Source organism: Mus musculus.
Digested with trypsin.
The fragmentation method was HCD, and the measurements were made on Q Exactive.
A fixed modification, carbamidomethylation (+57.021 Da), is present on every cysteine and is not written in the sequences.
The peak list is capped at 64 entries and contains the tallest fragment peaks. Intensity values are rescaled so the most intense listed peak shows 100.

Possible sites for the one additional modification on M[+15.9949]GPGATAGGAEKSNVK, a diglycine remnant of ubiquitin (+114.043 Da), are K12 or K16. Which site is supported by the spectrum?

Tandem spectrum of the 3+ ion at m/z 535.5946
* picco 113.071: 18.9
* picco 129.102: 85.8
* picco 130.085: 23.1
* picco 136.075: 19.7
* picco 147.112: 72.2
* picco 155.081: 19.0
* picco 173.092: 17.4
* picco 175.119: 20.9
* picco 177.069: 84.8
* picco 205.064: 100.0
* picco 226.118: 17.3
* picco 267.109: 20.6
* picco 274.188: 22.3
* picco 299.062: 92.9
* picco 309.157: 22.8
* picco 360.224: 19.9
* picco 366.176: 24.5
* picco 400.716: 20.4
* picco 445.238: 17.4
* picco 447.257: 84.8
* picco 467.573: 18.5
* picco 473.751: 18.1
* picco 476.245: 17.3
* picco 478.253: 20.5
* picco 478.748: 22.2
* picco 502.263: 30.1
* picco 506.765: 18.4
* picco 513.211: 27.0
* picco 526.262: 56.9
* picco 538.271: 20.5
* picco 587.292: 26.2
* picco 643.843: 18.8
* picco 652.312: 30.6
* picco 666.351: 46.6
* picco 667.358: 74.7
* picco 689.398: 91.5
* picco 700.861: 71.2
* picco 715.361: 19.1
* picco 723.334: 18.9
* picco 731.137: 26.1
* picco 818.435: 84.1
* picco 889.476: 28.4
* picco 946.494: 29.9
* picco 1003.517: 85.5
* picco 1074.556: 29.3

The modification lies on K12, hence M[+15.9949]GPGATAGGAEK[+114.0429]SNVK. K12 fits y1 at 147.112 and y4 at 447.257; the alternative, K16, fails to.

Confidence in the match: very high, 99%
Labelled peaks: 147.112 y1; 360.224 y3; 447.257 y4; 689.398 y5; 818.435 y6; 889.476 y7; 445.238 y7++; 946.494 y8; 473.751 y8++; 1003.517 y9; 502.263 y9++; 1074.556 y10; 700.861 y14++; 467.573 y14+++; 205.064 b2; 129.102 y1-H2O; 130.085 y1-NH3; 400.716 y6-H2O++; 366.176 b5-CH4SO; 513.211 b6-H2O; 177.069 a2; 155.081 int GP; 173.092 int AT; 226.118 int PGA